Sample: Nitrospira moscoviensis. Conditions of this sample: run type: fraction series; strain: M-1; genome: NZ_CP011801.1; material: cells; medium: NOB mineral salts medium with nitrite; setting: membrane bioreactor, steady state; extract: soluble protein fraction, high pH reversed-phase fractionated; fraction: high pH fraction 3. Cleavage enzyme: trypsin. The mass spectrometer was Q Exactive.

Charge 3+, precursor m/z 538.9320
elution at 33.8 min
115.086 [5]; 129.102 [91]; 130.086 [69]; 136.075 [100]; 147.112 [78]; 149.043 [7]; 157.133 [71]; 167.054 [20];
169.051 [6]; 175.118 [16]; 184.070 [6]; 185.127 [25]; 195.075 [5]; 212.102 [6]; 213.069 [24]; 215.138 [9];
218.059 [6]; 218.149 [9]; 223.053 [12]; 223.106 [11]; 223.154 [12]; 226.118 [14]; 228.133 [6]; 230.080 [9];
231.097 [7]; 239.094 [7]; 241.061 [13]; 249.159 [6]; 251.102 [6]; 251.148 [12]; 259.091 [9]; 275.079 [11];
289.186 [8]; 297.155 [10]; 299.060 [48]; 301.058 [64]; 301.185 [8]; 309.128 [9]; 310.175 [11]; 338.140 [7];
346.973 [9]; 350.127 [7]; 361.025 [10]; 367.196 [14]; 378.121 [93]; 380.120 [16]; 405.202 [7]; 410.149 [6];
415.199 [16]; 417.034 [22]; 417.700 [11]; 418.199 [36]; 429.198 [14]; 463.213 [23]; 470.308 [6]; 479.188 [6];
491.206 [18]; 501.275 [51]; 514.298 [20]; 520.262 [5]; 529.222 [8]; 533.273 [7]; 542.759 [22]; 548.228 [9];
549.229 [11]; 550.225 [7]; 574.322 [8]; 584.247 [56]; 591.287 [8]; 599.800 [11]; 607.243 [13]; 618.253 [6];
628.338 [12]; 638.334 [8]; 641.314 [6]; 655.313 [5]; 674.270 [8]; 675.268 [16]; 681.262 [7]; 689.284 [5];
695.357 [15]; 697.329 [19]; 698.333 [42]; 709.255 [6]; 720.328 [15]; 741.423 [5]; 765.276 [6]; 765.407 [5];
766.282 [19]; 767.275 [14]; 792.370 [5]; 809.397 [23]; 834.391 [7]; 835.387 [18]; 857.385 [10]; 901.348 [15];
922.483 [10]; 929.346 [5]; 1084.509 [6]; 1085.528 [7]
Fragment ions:
mz,ion
175.118,y1 +R
501.275,y4 +PTQ
638.334,y5 +H
695.357,y6 +G
809.397,y7 +N
405.202,y7++
922.483,y8 +L
185.127,b2 +AL
792.370,y7-NH3
157.133,a2
136.075,Imm-Y
ID: ALEESYLNGHPTQR, secure
Elemental formula: C69H107N21O24 | Precursor error: -3.5 ppm | Matched intensity: 19% | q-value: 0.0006 | Residues whose order the peaks leave open: A1-L2, E3-Y6, P11-Q13